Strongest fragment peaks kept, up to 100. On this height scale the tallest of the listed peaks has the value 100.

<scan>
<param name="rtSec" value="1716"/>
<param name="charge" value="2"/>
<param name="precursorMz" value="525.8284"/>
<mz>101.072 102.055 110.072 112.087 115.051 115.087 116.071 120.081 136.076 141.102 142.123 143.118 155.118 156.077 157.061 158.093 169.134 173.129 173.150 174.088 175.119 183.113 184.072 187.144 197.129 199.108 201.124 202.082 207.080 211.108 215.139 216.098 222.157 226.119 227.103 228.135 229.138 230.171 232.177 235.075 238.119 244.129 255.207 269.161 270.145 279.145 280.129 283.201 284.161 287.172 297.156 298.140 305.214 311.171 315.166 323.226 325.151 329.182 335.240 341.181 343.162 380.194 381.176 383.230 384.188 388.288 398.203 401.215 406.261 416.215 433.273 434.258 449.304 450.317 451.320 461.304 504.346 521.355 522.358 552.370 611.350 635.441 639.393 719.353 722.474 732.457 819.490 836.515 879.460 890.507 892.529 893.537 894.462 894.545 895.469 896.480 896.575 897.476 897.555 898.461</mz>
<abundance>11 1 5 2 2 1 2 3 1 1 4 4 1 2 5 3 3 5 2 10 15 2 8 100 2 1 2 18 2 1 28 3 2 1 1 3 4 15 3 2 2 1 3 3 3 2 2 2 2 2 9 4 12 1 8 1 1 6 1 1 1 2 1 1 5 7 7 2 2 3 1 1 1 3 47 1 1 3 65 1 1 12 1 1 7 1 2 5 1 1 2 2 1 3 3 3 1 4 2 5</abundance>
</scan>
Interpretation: TINSLAK[+304.2071] (about even, 45%) or TLNSLAK[+304.2071] (about even, 45%)
The sequence fits with Ile and with Leu.
Neutral mass: 1049.642 Da
Fragment assignments, assuming the first:
- y1, 451.320
- y2, 522.358
- y3, 635.441
- y4, 722.474
- y5, 836.515
- b2, 215.139
- b3, 329.182
- b4, 416.215
- y2-H2O, 504.346
- y5-NH3, 819.490
- b2-H2O, 197.129
- b3-H2O, 311.171
- b4-H2O, 398.203
- a2, 187.144
- internal SL-CO, 173.129
- internal NS-CO, 174.088
- internal SL-H2O, 183.113
- internal NS-H2O, 184.072
- internal SL, 201.124
- internal NS, 202.082
- internal IN, 228.135
- internal INS-H2O, 297.156
- internal INS, 315.166
- intact tag, 305.214

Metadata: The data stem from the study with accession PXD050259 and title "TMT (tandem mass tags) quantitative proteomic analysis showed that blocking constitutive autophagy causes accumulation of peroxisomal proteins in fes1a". The specimen is from Arabidopsis thaliana. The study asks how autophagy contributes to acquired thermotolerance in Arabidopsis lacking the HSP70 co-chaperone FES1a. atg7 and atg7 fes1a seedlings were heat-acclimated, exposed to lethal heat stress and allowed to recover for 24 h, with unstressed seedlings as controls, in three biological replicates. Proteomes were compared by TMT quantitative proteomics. Experimental condition: material: seedlings; medium: MS solid medium. Proteolysis: trypsin. Precursors were fragmented using HCD; instrument: Q Exactive HF.